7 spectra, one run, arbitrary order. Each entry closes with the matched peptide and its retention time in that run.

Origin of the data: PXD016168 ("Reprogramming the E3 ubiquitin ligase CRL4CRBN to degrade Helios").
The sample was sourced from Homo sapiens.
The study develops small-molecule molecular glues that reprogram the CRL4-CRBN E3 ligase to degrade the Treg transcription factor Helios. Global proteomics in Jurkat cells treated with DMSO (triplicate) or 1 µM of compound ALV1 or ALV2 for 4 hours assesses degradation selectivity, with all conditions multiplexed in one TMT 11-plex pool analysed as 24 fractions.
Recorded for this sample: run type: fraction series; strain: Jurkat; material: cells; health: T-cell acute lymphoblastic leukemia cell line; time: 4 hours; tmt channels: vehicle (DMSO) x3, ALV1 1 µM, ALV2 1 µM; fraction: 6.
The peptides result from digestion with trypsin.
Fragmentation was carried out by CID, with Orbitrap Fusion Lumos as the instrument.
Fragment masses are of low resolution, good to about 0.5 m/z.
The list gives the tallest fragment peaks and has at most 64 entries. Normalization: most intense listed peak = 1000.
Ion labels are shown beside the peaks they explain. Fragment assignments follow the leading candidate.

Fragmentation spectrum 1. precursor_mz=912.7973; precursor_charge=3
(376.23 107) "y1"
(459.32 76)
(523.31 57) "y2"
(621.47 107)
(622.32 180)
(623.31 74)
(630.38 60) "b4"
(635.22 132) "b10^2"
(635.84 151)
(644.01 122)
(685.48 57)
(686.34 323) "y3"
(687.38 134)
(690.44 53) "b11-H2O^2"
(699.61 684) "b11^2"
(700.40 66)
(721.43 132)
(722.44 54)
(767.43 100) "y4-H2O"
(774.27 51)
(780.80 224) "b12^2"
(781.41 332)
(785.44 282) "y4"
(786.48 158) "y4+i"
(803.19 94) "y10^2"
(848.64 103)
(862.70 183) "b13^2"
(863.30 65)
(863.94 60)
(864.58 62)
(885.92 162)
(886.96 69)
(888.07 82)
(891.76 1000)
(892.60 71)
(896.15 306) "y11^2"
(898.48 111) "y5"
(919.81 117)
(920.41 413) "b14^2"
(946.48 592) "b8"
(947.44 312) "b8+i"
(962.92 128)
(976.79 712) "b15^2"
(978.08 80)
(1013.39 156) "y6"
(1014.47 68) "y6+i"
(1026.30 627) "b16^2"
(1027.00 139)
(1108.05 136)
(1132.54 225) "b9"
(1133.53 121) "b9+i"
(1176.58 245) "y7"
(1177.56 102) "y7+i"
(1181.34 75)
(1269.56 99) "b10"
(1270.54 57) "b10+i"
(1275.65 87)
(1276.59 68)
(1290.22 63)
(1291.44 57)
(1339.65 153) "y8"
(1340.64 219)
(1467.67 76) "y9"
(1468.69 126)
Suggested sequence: (tmt)-SSLLGSGDWHQYYDIVYM(ox)K(tmt)
Confidence: firm, 99%
Retention time: 174.5 min

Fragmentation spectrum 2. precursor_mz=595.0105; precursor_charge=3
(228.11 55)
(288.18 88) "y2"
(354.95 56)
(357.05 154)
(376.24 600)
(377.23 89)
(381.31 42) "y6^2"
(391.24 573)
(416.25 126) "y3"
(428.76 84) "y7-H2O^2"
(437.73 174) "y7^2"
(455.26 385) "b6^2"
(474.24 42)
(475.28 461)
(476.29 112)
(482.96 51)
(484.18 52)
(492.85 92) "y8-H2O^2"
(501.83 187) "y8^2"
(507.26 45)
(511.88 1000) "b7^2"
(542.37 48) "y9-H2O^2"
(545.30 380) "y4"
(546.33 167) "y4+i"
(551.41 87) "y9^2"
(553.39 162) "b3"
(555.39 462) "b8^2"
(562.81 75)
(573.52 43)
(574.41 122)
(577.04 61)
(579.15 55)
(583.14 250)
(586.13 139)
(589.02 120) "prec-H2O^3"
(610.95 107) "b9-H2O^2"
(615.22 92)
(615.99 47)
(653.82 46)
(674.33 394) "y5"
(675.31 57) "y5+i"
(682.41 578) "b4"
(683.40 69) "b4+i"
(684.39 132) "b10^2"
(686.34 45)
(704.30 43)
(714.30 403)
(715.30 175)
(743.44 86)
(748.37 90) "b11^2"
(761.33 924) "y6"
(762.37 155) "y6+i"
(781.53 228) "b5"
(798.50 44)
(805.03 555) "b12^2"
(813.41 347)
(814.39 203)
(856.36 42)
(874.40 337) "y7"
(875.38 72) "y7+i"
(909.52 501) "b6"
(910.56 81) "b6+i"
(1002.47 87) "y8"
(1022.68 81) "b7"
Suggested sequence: (tmt)-PLIEVQLSEEQIR
Confidence: firm, 99%
Retention time: 137.7 min

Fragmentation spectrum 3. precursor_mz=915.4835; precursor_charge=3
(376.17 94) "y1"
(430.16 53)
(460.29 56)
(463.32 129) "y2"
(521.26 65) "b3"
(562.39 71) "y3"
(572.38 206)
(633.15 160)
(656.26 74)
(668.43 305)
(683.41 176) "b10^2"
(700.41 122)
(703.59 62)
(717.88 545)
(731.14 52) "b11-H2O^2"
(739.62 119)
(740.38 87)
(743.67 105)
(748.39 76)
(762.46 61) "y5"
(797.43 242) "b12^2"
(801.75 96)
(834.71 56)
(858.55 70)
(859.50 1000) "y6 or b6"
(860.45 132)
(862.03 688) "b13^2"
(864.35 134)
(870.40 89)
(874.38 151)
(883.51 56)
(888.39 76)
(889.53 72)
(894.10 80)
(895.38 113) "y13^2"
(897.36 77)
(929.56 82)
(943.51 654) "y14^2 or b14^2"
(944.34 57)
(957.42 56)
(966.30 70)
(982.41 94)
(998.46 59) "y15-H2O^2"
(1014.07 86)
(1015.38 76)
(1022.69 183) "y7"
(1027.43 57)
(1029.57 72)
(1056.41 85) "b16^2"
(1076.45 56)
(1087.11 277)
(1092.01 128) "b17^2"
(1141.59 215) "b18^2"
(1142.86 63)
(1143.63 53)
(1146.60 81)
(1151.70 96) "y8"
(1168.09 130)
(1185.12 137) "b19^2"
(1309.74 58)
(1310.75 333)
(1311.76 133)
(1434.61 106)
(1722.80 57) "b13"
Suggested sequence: (tmt)-PGHPLQPDFFLDEYPEAVSK(tmt)
Confidence: firm, 99%
Retention time: 168.3 min

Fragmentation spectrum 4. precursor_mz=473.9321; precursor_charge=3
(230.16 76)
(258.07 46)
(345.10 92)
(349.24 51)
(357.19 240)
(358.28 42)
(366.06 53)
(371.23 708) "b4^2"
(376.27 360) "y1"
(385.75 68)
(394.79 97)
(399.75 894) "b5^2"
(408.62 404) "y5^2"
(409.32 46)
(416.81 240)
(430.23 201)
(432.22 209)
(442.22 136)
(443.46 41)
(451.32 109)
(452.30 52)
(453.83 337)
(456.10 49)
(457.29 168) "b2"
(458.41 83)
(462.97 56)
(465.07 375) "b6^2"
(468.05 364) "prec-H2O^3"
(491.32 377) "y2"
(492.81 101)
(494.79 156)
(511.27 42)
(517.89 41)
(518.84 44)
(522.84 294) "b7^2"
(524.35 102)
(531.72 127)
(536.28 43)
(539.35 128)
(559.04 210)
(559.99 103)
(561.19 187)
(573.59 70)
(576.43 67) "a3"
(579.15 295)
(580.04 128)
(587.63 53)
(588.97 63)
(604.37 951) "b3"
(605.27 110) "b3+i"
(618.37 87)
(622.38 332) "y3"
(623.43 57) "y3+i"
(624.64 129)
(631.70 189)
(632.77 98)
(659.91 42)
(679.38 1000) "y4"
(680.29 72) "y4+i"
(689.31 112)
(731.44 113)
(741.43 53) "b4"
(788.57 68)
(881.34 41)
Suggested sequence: (tmt)-NLFHGMDK(tmt)
Confidence: firm, 99%
Retention time: 55.6 min

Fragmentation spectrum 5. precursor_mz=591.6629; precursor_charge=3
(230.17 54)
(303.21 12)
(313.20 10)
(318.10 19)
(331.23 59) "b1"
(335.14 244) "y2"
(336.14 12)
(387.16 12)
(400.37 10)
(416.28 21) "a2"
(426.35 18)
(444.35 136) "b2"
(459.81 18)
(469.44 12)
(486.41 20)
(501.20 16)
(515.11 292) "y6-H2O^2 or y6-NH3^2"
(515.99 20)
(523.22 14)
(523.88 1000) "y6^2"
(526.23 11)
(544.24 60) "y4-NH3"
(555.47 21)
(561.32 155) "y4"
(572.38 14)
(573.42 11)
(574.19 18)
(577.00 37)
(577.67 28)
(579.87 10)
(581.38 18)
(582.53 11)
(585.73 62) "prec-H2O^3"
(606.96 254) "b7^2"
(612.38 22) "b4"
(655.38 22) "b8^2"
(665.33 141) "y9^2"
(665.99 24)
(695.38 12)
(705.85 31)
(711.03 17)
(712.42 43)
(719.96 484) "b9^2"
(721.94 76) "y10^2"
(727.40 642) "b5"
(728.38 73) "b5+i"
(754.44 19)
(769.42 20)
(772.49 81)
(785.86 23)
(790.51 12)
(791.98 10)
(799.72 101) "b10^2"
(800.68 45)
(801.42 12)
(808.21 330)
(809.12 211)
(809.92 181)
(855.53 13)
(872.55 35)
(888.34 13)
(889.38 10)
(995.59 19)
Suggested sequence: (tmt)-TLPADQK(tmt)PEC(cam)R
Confidence: firm, 99%
Retention time: 21.7 min

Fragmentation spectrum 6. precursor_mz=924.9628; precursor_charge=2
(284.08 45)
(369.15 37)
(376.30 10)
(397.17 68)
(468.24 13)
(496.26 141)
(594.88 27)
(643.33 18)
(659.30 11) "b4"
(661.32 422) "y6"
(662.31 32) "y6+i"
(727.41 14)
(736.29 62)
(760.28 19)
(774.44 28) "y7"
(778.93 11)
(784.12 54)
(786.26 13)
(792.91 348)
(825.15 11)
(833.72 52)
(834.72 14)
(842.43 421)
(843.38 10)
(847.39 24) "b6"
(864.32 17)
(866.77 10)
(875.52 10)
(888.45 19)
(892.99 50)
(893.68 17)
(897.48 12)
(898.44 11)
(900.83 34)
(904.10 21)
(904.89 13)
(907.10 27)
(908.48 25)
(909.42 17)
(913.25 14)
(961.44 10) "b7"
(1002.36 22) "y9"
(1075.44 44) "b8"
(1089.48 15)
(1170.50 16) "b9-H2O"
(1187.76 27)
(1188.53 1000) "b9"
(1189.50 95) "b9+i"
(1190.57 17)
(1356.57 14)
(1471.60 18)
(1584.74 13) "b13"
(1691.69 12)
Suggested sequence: (tmt)-EGDQTSNNIPADIVF
Confidence: firm, 99%
Retention time: 157.3 min

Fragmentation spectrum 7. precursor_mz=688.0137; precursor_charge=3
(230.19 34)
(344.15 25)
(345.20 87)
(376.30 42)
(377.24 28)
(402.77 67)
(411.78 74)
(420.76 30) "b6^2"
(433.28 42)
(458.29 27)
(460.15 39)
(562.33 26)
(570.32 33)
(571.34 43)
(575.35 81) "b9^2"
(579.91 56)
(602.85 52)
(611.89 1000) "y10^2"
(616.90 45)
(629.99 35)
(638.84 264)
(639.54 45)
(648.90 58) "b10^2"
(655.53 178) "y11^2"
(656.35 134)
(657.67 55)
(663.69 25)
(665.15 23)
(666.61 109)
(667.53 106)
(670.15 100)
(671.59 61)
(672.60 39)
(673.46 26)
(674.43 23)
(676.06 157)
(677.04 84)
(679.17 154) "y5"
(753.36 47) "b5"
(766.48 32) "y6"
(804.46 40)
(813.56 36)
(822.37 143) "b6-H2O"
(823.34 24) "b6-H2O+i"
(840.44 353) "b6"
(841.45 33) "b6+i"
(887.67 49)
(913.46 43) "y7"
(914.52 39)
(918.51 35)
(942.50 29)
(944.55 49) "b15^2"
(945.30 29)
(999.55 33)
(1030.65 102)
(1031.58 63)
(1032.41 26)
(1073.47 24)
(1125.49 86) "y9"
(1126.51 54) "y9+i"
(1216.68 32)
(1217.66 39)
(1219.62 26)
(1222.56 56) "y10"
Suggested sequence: (tmt)-PHTTSSPPDM(ox)SPFFLR
Confidence: firm, 99%
Retention time: 75.0 min